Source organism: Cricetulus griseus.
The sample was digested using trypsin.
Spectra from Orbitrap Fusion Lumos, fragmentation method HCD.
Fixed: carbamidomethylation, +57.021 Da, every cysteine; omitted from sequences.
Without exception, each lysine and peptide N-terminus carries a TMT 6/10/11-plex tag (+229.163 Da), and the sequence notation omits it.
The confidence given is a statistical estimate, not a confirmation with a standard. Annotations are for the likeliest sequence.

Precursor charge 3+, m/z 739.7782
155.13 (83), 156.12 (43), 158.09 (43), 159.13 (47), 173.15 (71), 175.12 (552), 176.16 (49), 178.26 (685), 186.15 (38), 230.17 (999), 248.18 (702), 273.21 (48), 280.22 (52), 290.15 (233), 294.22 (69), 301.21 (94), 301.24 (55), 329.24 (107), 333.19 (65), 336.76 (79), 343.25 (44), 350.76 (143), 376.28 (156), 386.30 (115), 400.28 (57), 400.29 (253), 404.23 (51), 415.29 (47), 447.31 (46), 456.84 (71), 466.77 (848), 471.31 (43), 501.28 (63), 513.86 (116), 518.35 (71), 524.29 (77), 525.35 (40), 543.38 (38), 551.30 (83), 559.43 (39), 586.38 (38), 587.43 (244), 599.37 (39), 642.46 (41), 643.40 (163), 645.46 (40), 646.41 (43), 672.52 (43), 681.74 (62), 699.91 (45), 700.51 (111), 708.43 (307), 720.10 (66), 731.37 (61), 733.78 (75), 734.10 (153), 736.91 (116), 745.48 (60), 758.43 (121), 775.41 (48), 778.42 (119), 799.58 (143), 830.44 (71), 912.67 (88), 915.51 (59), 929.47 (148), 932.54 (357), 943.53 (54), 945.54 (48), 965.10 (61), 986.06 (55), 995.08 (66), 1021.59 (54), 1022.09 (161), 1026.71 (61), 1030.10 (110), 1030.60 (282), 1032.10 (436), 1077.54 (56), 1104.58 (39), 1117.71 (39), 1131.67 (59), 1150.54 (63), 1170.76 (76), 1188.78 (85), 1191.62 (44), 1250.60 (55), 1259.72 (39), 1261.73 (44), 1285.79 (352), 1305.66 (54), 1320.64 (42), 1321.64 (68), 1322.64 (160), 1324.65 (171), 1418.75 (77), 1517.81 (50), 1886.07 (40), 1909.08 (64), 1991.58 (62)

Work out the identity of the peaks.
intact tag at 230.17, y6++ at 466.77, y1 at 175.12, y6 at 932.54, b8 at 1285.79, b3++ at 400.29, b1 at 587.43, y2 at 290.15, b8++ at 643.40, parent-NH3+++ at 734.10, b3 at 799.58, b2++ at 350.76, b5++ at 513.86, b2 at 700.51, b4 at 912.67, y7++ at 524.29, y11 at 1418.75, b7 at 1170.76, parent-H2O+++ at 733.78, b4++ at 456.84, b1++ at 294.22, b5 at 1026.71, y6-NH3 at 915.51, y10 at 1305.66, y12 at 1517.81, y9 at 1191.62, y1-NH3 at 158.09, a2 at 672.52, a1 at 559.43, y8 at 1104.58, internal KVE at 586.38

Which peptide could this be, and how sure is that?
  KLVINSGN(deam)GKVEDR - firm, 99%

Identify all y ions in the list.
y1, y2, y6, y7, y8, y9, y10, y11 and y12.